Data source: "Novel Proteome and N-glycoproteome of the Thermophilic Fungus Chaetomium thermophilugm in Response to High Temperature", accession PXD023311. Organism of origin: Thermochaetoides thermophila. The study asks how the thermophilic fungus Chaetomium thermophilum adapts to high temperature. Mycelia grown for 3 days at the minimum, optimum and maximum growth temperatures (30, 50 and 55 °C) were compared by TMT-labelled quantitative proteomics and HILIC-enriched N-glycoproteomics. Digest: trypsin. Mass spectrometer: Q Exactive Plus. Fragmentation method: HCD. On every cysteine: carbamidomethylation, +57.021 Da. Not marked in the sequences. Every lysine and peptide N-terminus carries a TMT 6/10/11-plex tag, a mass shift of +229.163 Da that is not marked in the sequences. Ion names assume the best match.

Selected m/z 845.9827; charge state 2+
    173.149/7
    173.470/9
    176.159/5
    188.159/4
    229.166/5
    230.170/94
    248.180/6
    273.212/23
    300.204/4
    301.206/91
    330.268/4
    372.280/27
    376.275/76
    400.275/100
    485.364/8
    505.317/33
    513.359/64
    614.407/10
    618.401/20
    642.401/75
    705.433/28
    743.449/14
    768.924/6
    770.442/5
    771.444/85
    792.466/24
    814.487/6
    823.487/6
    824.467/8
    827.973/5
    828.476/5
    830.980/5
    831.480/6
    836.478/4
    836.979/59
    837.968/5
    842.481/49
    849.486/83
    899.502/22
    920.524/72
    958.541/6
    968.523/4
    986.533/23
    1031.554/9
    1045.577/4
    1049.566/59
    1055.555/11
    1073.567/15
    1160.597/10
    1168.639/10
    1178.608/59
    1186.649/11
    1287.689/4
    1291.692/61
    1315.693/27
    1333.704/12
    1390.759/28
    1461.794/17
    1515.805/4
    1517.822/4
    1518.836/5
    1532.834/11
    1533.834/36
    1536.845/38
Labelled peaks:
230.170	whole tag
273.212	a1
301.206	b1
372.280	a2
376.275	y1
400.275	b2
485.364	a3
505.317	y2
513.359	b3
614.407	a4
618.401	y3
642.401	b4
705.433	y4
743.449	a5
771.444	b5
792.466	y5
814.487	a6
824.467	b6-H2O
831.480	y6-H2O
836.979	precursor-H2O++
842.481	b6
849.486	y6
899.502	b7
920.524	y7
958.541	a8
968.523	b8-H2O
986.533	b8
1031.554	y8-H2O
1045.577	a9
1049.566	y8
1055.555	b9-H2O
1073.567	b9
1160.597	y9-H2O
1168.639	b10-H2O
1178.608	y9
1186.649	b10
1287.689	a11
1291.692	y10
1315.693	b11
1390.759	y11
First choice: AVLEEAGSSLEK (high, 99%)
Modified residues: only the fixed ones
Elemental formula: C68[13C]8H129N15[15N]2O25
Calculated mass: 1689.9555 Da
Mass error: -2.7 ppm
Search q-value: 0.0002
Protein: Uncharacterized protein (CTHT_0059590, G0SET0)
Residues: 60-71
Protein's organism: Chaetomium thermophilum